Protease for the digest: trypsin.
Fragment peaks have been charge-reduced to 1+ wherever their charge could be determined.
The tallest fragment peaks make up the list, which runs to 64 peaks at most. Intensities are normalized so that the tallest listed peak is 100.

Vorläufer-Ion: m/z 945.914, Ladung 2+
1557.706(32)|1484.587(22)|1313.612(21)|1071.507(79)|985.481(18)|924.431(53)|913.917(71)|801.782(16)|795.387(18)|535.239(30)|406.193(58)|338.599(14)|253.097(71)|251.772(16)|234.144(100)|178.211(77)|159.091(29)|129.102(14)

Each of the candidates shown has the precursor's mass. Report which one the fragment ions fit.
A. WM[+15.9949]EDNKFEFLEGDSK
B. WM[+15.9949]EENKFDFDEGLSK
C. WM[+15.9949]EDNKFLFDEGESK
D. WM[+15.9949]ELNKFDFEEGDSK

Answer: A
b and y ion matches: 7 for A, 3 for B, 5 for C and 4 for D.

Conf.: 99%
Peak annotations: 129.10 -> y1-H2O, 159.09 -> immonium W, 234.14 -> y2, 406.19 -> y4, 535.24 -> y5, 795.39 -> y7, 913.92 -> p-CH4SO^2+, 924.43 -> y8, 1071.51 -> y9, 1557.71 -> y13